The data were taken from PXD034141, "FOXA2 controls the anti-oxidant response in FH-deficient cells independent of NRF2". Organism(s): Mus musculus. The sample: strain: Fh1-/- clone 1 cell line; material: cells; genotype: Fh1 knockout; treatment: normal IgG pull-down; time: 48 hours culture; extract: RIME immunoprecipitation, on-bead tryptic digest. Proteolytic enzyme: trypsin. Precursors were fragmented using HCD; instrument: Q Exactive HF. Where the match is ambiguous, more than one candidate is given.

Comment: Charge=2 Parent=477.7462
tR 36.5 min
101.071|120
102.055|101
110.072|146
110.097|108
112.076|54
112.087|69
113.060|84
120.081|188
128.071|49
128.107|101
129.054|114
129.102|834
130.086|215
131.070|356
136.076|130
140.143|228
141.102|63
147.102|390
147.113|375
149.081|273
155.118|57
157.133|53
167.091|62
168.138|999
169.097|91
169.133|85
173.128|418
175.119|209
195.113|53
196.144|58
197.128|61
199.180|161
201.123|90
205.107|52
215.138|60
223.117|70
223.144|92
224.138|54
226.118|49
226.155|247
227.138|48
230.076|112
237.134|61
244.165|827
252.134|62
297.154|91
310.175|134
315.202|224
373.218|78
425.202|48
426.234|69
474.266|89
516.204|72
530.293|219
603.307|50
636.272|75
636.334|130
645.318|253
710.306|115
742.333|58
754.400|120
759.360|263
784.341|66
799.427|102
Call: KDAKSN[Deamidated]YK (35%)
Peaks accounted for: 129.102: y_1-H2O, 130.086: y_1-NH3, 136.076: imm. Y, 147.113: y_1, 226.118: b_2-H2O, 297.154: b_3-H2O, 310.175: y_2, 425.202: y_3, 426.234: b_4-NH3, 530.293: b_5, 645.318: b_6